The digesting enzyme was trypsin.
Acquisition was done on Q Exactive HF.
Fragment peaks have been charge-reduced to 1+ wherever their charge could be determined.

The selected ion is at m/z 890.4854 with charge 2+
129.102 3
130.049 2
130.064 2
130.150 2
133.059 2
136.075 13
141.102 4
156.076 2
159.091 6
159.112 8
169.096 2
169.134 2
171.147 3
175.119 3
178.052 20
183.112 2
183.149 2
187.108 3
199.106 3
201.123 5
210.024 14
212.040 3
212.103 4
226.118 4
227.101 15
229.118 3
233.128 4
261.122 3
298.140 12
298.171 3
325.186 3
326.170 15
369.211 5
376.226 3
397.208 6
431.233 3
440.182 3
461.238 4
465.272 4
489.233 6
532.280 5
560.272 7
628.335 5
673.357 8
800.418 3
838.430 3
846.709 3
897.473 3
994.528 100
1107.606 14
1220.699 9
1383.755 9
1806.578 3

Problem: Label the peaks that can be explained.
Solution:
175.119	y1
800.418	y7
897.473	y8
994.528	y9
1107.606	y10
1220.699	y11
1383.755	y12
169.096	b2
298.140	b3
397.208	b4
560.272	b5
673.357	b6
141.102	a2
369.211	a4
183.112	internal LS-H2O
199.106	internal PQ(deam)-CO
201.123	internal LS
227.101	internal PQ(deam)
229.118	internal Q(deam)V
326.170	internal PQ(deam)V
489.233	internal PQ(deam)VY
136.075	Imm-Y

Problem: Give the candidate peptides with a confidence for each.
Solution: {"APQ(deam)VYILPPPAEQLSR": 0.98}